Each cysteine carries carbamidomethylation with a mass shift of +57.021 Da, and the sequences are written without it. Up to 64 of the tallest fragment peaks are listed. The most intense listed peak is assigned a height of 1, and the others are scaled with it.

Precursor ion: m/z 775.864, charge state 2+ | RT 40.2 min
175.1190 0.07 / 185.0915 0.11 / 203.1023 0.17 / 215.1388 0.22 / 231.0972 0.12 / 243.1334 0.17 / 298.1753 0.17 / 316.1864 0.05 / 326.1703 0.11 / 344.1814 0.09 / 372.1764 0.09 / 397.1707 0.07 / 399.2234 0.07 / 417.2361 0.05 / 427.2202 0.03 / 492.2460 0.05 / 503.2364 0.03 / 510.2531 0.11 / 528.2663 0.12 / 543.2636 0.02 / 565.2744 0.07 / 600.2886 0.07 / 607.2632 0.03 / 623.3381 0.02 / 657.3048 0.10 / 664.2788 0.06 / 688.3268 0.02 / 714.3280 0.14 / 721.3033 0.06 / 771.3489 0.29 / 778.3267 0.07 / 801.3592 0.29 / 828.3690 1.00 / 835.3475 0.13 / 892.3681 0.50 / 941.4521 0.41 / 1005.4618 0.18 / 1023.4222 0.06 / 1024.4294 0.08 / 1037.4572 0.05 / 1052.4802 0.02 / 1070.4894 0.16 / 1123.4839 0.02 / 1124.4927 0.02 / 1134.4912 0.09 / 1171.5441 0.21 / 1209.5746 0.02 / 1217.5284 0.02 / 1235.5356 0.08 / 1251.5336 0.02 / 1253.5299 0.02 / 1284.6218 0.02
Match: TTITELGGGGGGGGGGM(+15.99)R, near certain
Modified residues: oxidation on M17
Matched intensity: 72%
Bond coverage: 11 of 17
Protein: Fibrinogen alpha chain (LOC106578169, A0A1S3N9Y0)
Protein positions: 310-327
Organism: Salmo salar
Fragment assignments:
y12-CH4SO: 828.3690
y12: 892.3681
y13-CH4SO: 941.4521
y11-CH4SO: 771.3489
y15-CH4SO: 1171.5441
y13: 1005.4618
b2: 203.1023
b3-H2O: 298.1753
y10-CH4SO: 714.3280
y11: 835.3475
b5-H2O: 528.2663
b2-H2O: 185.0915
internal-ITE-H2O: 326.1703
y9-CH4SO: 657.3048
internal-ITE: 344.1814
y14: 1134.4912
y15: 1235.5356
y10: 778.3267
b4-H2O: 399.2234
y1: 175.1190
y8-CH4SO: 600.2886
y8: 664.2788
y9: 721.3033
b4: 417.2361
b3: 316.1864
y7: 607.2632
y13++: 503.2364
y16-CH4SO: 1284.6218
y7-CH4SO: 543.2636
y15-H2O: 1217.5284

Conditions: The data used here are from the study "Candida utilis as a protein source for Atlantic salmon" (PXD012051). The sample comes from Salmo salar. Protein digestion was performed with trypsin. Run on Q Exactive.